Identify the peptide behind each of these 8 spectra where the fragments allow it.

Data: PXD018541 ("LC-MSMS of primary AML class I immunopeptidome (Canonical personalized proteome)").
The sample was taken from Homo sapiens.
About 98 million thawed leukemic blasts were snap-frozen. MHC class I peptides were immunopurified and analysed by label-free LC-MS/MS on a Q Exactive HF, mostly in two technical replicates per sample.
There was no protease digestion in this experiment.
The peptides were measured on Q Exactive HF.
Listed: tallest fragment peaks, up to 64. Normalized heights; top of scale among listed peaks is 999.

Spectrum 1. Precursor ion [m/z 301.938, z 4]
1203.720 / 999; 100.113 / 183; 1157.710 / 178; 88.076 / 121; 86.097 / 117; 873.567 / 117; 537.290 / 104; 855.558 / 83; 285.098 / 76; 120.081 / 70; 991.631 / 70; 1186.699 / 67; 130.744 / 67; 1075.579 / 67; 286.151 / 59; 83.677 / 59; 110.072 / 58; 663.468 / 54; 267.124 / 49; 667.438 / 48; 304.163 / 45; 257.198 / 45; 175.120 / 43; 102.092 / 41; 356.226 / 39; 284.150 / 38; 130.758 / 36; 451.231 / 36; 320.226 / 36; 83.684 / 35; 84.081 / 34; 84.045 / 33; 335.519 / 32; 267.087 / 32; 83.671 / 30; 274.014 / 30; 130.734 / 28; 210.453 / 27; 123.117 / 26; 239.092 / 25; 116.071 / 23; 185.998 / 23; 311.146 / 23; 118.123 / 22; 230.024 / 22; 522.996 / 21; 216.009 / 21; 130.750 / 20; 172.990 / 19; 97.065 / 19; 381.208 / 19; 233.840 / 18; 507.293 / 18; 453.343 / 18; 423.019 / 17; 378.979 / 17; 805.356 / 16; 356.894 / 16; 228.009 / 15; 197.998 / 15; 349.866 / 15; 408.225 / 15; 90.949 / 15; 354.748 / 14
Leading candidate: no reliable match

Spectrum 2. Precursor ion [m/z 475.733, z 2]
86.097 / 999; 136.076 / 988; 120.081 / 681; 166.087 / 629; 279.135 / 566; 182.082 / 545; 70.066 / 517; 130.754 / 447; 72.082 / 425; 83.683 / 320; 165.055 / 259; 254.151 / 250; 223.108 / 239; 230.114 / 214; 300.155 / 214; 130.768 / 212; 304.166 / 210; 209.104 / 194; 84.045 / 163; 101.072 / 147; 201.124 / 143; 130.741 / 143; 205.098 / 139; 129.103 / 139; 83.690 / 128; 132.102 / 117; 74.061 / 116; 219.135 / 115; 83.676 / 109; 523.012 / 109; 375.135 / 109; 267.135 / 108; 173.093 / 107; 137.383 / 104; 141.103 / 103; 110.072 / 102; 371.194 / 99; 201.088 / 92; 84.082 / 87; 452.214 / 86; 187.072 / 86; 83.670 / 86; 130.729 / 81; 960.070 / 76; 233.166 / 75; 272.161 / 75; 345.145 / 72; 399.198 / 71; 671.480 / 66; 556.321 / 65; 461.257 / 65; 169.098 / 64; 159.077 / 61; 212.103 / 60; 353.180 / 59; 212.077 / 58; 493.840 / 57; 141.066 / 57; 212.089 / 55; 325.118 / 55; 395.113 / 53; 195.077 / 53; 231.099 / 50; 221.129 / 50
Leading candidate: ADIAQTQGF - 95%
Modifications: none; Formula: C41H63N11O15; Backbone bonds with an ion: 6 of 8; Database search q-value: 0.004; Source protein: Ankyrin repeat domain-containing protein 10 (ANKRD10, Q9NXR5); Location: 162-170; Organism: Homo sapiens
Peak identities:
ion	m/z
immonium T	74.06
immonium Q-NH3	84.05
immonium L/I	86.10
immonium Q	101.07
immonium F	120.08
a2	159.08
y1	166.09
b2	187.07
y2-H2O	205.10
y2	223.11
a3	272.16
b3	300.16
b4-H2O	353.18
b4	371.19
y4	452.21

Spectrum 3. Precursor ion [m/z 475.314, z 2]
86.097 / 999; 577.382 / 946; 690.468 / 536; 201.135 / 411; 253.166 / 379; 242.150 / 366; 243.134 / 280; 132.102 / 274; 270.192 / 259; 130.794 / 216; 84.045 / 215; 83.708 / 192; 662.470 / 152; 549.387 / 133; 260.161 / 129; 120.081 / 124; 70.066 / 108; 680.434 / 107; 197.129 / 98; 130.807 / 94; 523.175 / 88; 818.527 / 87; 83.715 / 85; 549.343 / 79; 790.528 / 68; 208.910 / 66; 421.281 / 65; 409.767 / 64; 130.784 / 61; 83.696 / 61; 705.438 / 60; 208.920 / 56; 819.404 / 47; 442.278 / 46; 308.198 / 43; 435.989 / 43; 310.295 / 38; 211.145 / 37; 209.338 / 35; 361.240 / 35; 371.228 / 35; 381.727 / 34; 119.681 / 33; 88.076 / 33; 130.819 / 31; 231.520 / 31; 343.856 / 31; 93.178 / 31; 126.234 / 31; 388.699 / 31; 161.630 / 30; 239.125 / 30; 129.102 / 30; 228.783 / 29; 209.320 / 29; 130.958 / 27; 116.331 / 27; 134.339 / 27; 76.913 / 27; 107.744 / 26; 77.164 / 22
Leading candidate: LRPPLLQL - 70%; else other - 30%
Peak identities:
ion	m/z
immonium P	70.07
immonium Q-NH3	84.05
immonium L/I	86.10
y1	132.10
internal-PL	211.15
y2-H2O	242.15
y2-NH3	243.13
b2-NH3	253.17
y2	260.16
b2	270.19
internal-PPL	308.20
b7^2	409.77
internal-PPLL	421.28
internal-PPLLQ	549.34
a5	549.39
b5	577.38
a6	662.47
y6	680.43
b6	690.47
a7	790.53
b7	818.53

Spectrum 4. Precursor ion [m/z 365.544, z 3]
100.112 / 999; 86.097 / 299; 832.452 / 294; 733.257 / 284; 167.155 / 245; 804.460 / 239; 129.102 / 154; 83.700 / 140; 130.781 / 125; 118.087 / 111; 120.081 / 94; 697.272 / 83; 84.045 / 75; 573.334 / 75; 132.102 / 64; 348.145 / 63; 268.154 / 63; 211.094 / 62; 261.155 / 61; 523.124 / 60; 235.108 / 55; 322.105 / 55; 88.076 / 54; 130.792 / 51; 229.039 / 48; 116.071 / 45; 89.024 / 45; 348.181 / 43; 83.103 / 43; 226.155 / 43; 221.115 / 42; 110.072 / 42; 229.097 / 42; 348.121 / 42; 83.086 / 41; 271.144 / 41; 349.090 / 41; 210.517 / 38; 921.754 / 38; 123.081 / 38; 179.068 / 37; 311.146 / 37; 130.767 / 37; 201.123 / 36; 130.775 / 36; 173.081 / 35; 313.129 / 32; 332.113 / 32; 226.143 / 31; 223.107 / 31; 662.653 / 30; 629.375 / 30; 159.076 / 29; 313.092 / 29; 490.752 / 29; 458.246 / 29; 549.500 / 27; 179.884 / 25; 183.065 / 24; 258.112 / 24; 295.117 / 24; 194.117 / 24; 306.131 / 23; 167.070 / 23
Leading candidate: not identified

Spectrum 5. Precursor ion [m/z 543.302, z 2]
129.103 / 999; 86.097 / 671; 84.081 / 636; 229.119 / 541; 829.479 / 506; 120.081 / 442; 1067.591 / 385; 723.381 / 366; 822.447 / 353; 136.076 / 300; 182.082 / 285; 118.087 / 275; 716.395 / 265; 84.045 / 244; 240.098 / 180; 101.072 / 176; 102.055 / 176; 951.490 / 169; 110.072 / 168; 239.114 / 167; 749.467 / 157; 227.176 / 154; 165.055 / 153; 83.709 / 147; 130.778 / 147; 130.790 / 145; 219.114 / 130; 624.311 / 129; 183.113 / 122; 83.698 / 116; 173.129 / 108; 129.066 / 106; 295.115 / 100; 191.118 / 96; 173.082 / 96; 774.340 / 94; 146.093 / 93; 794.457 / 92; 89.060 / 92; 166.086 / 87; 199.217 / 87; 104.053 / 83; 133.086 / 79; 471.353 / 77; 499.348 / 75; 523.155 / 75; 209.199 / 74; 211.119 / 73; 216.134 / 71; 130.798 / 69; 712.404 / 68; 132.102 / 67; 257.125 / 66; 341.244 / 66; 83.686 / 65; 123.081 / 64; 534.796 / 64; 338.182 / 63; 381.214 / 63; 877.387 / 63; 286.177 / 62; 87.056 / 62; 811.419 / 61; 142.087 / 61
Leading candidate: QQIDRVVEV - 85%; else other - 15%
Modifications: none; Formula: C46H80N14O16; Backbone bonds with an ion: 3 of 8; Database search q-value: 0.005; Source protein: Threonylcarbamoyladenosine tRNA methylthiotransferase (CDKAL1, Q5VV42); Location: 158-166; Organism: Homo sapiens
Peak identities:
ion	m/z
immonium E-H2O	84.05
immonium L/I	86.10
a1	101.07
immonium E	102.06
y1	118.09
y2-H2O	229.12
b2-H2O	239.11
b2-NH3	240.10
b2	257.13
prec-NH3^2	534.80
b5-NH3	624.31
y6	716.40
b6-NH3	723.38
b7-NH3	822.45
y7	829.48
b8-NH3	951.49

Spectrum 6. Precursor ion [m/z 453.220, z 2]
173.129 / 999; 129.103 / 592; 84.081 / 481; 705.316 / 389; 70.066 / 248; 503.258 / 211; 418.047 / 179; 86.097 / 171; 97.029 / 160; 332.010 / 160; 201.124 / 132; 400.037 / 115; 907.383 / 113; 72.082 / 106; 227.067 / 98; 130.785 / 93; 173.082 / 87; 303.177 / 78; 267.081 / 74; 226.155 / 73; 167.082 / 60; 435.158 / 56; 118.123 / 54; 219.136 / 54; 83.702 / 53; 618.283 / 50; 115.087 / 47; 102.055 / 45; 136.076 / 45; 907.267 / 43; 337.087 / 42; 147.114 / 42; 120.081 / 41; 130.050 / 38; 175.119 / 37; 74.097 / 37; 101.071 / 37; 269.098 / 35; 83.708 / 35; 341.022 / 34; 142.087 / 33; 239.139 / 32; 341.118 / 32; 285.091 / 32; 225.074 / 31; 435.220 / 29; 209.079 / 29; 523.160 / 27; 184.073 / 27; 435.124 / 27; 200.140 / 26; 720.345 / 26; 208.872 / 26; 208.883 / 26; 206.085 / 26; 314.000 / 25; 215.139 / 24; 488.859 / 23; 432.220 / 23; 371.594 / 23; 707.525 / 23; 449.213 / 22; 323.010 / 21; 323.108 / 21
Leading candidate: SISDAEQR - 98%
Modifications: none; Formula: C35H60N12O16; Backbone bonds with an ion: 6 of 7; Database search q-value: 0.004; Source protein: Keratin, type II cytoskeletal 1 (KRT1, P04264); Location: 425-432; Organism: Homo sapiens
Peak identities:
ion	m/z
immonium L/I	86.10
immonium Q	101.07
immonium E	102.06
a2	173.13
y1	175.12
b2	201.12
y2	303.18
y3	432.22
y4	503.26
y5	618.28
y6	705.32

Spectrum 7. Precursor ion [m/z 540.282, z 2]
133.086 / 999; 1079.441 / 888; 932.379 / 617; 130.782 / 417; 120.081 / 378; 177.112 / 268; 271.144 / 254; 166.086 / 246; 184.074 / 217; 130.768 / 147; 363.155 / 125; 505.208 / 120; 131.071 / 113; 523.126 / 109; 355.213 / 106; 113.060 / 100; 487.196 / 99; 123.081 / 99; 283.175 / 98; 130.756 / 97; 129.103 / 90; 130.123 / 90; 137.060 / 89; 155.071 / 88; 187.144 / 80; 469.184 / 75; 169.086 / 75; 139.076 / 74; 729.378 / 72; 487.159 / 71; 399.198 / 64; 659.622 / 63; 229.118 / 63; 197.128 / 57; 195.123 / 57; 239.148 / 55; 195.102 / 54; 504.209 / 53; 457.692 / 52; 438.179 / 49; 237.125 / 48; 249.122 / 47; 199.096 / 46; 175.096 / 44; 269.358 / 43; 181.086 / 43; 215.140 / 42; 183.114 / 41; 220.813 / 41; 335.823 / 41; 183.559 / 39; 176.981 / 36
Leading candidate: none found

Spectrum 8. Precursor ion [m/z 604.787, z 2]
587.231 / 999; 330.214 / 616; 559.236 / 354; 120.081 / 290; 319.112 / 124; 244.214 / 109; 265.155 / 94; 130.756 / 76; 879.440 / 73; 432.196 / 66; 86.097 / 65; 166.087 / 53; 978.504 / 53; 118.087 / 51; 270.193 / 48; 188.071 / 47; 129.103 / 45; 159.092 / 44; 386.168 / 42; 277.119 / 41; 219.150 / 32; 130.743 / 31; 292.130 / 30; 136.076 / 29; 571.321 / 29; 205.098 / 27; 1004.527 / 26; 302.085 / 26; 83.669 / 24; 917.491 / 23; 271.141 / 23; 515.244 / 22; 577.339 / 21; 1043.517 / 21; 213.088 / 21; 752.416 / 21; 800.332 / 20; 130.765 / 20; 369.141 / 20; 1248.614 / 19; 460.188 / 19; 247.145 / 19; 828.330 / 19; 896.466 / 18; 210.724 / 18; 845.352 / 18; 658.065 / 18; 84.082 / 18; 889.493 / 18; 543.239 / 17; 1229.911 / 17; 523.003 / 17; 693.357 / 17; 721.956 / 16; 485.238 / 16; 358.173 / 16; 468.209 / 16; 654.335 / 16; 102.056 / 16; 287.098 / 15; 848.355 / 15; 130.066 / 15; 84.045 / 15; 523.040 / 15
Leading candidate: no reliable match